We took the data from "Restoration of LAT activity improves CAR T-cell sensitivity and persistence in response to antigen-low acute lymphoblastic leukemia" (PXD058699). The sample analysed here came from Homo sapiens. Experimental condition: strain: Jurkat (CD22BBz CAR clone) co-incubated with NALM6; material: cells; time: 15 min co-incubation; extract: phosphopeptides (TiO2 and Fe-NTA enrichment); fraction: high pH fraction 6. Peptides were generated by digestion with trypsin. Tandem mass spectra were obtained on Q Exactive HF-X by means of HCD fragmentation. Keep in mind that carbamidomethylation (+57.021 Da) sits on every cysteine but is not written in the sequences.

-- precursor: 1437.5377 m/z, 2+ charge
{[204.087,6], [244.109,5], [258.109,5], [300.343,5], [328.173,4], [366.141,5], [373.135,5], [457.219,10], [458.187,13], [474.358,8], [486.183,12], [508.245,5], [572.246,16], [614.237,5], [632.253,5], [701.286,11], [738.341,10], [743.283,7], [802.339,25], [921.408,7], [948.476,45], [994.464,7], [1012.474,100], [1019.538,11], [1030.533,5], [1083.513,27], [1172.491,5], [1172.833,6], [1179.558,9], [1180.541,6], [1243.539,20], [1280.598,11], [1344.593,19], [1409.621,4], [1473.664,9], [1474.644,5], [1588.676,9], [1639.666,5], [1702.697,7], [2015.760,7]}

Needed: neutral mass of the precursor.
Applying (m/z − 1.00728) × 2 yields 2873.061 Da.

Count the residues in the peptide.
23 residues in total.

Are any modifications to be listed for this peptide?
Yes, as follows: phosphorylation on S8, oxidation on M22 and a heavy SILAC label on R23.

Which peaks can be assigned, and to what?
m/z 328.17: y2 +M[Oxidation]R[Label:13C(6)]
m/z 457.22: y3 +E
m/z 572.25: y4 +D
m/z 701.29: y5 +E
m/z 802.34: y6 +T
m/z 1012.47: y8 +PL
m/z 1083.51: y9 +A
m/z 1243.54: y10 +C
m/z 1344.59: y11 +T
m/z 1588.68: y13 +DE
m/z 1702.70: y14 +N
m/z 632.25: b5
m/z 508.25: y4-CH4SO
m/z 738.34: y6-CH4SO
m/z 948.48: y8-CH4SO
m/z 994.46: y8-H2O
m/z 1280.60: y11-CH4SO
m/z 486.18: b4-H2O
m/z 614.24: b5-H2O
m/z 743.28: b6-H2O
m/z 244.11: internal-GW
m/z 258.11: internal-QE
m/z 373.14: internal-QED

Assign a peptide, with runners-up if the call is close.
EMGWQEDS[Phospho]ENDETCAPLTEDEM[Oxidation]R[Label:13C(6)]
Probability: 99%